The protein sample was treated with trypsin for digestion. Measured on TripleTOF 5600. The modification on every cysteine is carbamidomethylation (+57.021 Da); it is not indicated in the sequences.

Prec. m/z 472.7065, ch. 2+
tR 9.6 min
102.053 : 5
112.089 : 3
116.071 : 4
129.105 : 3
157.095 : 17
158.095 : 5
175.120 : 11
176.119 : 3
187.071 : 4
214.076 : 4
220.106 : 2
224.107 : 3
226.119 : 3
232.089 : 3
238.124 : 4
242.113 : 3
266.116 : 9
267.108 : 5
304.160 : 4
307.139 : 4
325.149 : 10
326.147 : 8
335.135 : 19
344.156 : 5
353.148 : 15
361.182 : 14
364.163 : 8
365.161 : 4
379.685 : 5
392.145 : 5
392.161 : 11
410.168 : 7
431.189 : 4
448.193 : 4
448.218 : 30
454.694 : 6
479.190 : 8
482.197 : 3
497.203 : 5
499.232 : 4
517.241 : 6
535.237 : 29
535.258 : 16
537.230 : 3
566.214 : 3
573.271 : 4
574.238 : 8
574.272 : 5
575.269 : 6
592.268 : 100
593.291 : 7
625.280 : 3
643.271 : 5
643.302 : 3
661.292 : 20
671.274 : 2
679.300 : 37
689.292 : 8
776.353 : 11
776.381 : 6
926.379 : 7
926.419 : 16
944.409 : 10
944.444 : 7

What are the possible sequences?
(-17.03)-QGPSGSSGER (confidence 99%)

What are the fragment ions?
y1-NH3 at 158.10 | y1 at 175.12 | internal-GE at 187.07 | internal-GPS at 242.11 | b3 at 266.12 | y2 at 304.16 | a4 at 325.15 | b4-H2O at 335.14 | y3-NH3 at 344.16 | b4 at 353.15 | y3 at 361.18 | b5-H2O at 392.16 | b5 at 410.17 | y4-NH3 at 431.19 | y4 at 448.22 | b6-H2O at 479.19 | b6 at 497.20 | y5-H2O at 517.24 | y5 at 535.24 | b7-H2O at 566.21 | y6 at 592.27 | y7-H2O at 661.29 | y7 at 679.30 | y8 at 776.35 | precursor at 944.41